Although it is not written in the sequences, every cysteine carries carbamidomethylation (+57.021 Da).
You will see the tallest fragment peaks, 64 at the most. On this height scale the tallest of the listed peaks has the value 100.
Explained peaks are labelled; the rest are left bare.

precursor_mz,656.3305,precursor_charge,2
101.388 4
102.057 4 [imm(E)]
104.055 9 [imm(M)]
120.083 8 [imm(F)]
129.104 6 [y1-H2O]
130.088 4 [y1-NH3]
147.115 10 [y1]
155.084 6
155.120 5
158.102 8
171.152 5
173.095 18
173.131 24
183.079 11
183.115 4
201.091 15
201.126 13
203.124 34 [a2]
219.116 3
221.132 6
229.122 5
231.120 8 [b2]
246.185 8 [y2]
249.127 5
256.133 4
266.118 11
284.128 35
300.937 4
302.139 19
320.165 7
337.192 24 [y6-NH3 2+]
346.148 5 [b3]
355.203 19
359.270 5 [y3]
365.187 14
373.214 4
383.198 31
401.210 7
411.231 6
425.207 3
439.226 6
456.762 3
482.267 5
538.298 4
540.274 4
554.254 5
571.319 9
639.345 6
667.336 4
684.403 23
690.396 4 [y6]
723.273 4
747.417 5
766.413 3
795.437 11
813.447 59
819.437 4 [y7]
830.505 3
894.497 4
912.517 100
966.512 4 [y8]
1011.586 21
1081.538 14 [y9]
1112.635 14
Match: MVDFEMAEIVK [99%]
Mods: none; Formula: C58H94N12O18S2; Calculated monoisotopic mass: 1310.6250 Da; Precursor mass error: +16.3 ppm; Share of listed intensity explained: 20%; From protein: Aspartate aminotransferase (mtnE, A0A1D2LZ78); Residues: 1-11; Precursor neutral mass: 1310.646 Da; Residues the ladder does not order: M1-V2, M6-E8

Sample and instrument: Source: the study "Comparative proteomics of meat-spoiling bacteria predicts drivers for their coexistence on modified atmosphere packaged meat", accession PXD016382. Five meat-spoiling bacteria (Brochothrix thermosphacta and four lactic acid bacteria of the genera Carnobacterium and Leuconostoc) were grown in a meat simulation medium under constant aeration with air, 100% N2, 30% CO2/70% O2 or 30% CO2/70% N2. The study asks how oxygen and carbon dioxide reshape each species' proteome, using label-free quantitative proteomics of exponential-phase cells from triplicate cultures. Digestion was done with trypsin. Note that the data were acquired on Q Exactive HF-X with HCD fragmentation.